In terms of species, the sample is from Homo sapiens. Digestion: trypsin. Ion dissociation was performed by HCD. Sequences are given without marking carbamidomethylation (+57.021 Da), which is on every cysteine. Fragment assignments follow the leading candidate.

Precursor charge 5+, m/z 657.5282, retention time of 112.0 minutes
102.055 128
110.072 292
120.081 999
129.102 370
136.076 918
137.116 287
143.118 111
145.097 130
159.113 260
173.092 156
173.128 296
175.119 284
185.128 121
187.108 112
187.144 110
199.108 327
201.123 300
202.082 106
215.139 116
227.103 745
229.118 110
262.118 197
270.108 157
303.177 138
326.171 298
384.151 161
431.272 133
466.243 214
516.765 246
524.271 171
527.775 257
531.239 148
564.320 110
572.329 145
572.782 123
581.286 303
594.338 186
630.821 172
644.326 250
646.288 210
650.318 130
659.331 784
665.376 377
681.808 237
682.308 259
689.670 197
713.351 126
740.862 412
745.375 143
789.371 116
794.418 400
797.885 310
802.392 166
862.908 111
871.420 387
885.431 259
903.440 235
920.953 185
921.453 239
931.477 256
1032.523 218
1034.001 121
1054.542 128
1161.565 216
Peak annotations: 120.08 = imm F; 136.08 = imm Y; 659.33 = y11(2+); 227.10 = int(PE); 740.86 = y12(2+); 794.42 = y6; 871.42 = y14(2+); 665.38 = y5; 199.11 = int(PE-CO); 797.89 = y13(2+); 581.29 = y9(2+); 201.12 = int(LS); 326.17 = int(PEV); 173.13 = int(LS-CO); 110.07 = imm H; 175.12 = y1; 885.43 = b9-H2O; 931.48 = y7; 644.33 = b6; 516.77 = y8(2+); 921.45 = y15(2+) isotope; 903.44 = b9; 1032.52 = y8; 1161.57 = y9; 466.24 = y7(2+); 262.12 = int(FN); 689.67 = y17(3+); 594.34 = y4; 920.95 = y15(2+); 630.82 = y10(2+); 802.39 = b8; 270.11 = b3-H2O; 173.09 = b2; 531.24 = b5; 745.38 = b7; 303.18 = y2; 431.27 = y3; 145.10 = a2; 102.06 = imm E; 713.35 = b14-H2O(2+); 1034.00 = y17(2+); 789.37 = y13-NH3(2+); 215.14 = int(IT); 862.91 = y14-NH3(2+); 187.14 = int(IT-CO); 229.12 = int(DI); 202.08 = int(SN)
Best match: ATDKDITGTLSNPEVFNYGVETHEAYKQR
Estimated probability: 99%
Chemical formula: C143H219N39O50
Calculated mass: 3282.5793 Da
Precursor neutral mass: 3282.605 Da